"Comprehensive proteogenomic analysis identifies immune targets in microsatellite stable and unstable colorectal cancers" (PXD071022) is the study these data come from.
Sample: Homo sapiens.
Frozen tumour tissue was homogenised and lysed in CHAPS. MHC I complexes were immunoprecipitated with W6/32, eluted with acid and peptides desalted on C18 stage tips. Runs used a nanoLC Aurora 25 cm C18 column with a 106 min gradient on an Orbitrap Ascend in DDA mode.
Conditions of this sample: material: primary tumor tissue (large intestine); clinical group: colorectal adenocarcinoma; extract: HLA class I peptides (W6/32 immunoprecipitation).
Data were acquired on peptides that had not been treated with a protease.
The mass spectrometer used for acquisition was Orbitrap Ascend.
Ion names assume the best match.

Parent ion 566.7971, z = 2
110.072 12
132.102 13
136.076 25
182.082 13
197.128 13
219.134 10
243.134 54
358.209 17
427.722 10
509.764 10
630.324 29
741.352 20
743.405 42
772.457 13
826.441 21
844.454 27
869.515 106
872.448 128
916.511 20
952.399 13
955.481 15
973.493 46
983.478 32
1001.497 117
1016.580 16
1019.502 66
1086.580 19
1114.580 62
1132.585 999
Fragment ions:
y1 132.102
y7 916.511
b5 630.324
b6 743.405
b7 872.448
b8 1001.497
y2-18 243.134
b7-18^2+ 427.722
b8-18 983.478
a7 844.454
a8 973.493
prec 1132.585
Matches:
1) SERKEIEEL - low
2) ESREKLEEL - very low
Measured neutral mass: 1131.580 Da